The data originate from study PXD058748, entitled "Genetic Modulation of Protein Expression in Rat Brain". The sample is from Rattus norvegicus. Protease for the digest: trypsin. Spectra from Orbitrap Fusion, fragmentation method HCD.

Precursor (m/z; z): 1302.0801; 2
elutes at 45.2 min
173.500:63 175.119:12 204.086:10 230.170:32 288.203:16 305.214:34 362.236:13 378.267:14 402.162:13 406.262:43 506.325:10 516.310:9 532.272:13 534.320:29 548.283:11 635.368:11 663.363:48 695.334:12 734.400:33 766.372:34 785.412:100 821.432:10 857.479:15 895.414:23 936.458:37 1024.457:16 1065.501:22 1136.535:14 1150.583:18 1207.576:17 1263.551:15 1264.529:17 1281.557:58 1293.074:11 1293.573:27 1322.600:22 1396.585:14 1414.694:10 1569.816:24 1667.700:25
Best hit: [TMTpro]-TQEASDEAADQEEEAYLRED - 0.99
Modified residues: a TMTpro tag on the N-terminus | Molecular formula: C100[13C]7H164N26[15N]2O47 | Theoretical neutral mass: 2602.1479 Da | Share of listed intensity explained: 66% | Bond coverage: 15 of 19
Explained peaks:
173.500:63(n/a) 175.119:12(n/a) 204.086:10(n/a) 230.170:32(n/a) 288.203:16(n/a) 305.214:34(cleaved tag) 362.236:13(n/a) 378.267:14(a1) 402.162:13(y3-NH3) 406.262:43(b1) 506.325:10(a2) 516.310:9(b2-H2O) 532.272:13(y4) 534.320:29(b2) 548.283:11(n/a) 635.368:11(a3) 663.363:48(b3) 695.334:12(y5) 734.400:33(b4) 766.372:34(y6) 785.412:100(n/a) 821.432:10(b5) 857.479:15(n/a) 895.414:23(y7) 936.458:37(b6) 1024.457:16(y8) 1065.501:22(b7) 1136.535:14(b8) 1150.583:18(n/a) 1207.576:17(b9) 1263.551:15(y10-H2O) 1264.529:17(y10-NH3) 1281.557:58(y10) 1293.074:11(p-H2O++) 1293.573:27(p-NH3++) 1322.600:22(b10) 1396.585:14(y11) 1414.694:10(n/a) 1569.816:24(n/a) 1667.700:25(y14)